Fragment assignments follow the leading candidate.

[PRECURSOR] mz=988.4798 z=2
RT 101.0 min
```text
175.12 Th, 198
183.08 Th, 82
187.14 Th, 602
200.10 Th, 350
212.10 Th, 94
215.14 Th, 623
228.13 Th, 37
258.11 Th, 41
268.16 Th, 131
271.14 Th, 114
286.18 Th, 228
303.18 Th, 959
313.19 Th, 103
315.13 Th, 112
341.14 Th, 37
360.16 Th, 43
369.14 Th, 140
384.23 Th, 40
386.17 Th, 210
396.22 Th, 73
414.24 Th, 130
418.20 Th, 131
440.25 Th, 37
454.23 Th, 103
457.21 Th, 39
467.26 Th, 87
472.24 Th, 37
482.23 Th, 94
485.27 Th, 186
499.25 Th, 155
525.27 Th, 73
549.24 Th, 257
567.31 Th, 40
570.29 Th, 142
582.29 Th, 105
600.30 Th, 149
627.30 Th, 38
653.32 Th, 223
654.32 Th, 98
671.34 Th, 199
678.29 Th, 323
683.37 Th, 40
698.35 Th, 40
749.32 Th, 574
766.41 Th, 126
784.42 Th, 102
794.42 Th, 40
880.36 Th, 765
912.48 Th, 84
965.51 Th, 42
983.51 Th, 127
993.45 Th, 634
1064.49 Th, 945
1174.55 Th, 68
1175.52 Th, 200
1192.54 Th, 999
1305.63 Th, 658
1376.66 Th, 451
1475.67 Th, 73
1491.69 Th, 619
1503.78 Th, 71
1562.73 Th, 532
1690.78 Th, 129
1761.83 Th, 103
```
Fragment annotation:
y1+ +R	175.12
y2+ +Q	303.18
y3+ +D	418.20
y4+ +M	549.24
y5+ +E	678.29
y6+ +A	749.32
y7+ +M	880.36
y8+ +L	993.45
y9+ +A	1064.49
y10+ +Q	1192.54
y11+ +L	1305.63
y11++	653.32
y12+ +A	1376.66
y13+ +D	1491.69
y14+ +A	1562.73
y15+ +Q	1690.78
y16+ +A	1761.83
b2+ +TL	215.14
b3+ +A	286.18
b4+ +Q	414.24
b5+ +A	485.27
b6+ +D	600.30
b7+ +A	671.34
b8+ +L	784.42
b9+ +Q	912.48
b10+ +A	983.51
y10-NH3+	1175.52
b3-H2O+	268.16
b4-H2O+	396.22
b5-H2O+	467.26
b6-H2O+	582.29
b7-NH3+	654.32
b8-H2O+	766.41
b10-H2O+	965.51
a2+	187.14
internal AQ	200.10
internal ADA	258.11
internal AQA	271.14
internal LAQ	313.19
internal QAD	315.13
internal LAQA	384.23
internal AQAD	386.17
Candidate sequences:
1. TLAQADALQALMAEMDQR | 99%
Monoisotopic mass: 1974.9503 Da
Precursor error: -2.7 ppm
Backbone bonds with an ion: 16 of 17
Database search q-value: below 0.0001
Organism: Paracoccus denitrificans

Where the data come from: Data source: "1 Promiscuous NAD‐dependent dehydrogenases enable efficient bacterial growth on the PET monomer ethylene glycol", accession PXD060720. In terms of species, the sample is from Paracoccus denitrificans SD1. Recorded for this sample: material: cells. Digestion protease: trypsin. The instrument was Orbitrap Exploris 480, and the fragmentation method was HCD.